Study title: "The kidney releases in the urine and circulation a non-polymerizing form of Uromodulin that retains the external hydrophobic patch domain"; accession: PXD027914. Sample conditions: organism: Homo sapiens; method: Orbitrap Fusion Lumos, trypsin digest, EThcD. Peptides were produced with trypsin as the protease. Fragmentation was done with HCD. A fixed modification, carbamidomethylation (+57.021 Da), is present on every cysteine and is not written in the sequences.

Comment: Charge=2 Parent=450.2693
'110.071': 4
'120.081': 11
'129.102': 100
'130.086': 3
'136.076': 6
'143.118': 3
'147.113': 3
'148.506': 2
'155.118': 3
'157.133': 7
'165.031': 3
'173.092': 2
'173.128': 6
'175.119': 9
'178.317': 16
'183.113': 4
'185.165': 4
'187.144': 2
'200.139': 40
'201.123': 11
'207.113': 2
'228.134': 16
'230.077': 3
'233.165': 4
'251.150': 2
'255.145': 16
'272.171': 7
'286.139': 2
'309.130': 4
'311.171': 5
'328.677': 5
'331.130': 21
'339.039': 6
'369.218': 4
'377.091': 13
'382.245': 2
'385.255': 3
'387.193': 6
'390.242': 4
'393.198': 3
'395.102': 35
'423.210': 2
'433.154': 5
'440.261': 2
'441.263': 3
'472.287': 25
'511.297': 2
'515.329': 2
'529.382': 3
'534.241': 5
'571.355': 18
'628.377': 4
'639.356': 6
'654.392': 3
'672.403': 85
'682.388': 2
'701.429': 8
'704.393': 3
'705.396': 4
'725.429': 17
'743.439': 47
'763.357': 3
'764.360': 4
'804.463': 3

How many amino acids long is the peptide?
It contains 8 residues.

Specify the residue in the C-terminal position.
Arginine, symbol R.

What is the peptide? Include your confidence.
- TVQVISPR | high, 95%

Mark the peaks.
173.128 -> a2; 175.119 -> y1; 183.113 -> b2-H2O; 201.123 -> b2; 228.134 -> y4-NH3^2; 255.145 -> y2-NH3; 272.171 -> y2; 311.171 -> b3-H2O; 441.263 -> precursor-H2O^2; 472.287 -> y4; 571.355 -> y5; 682.388 -> y6-NH3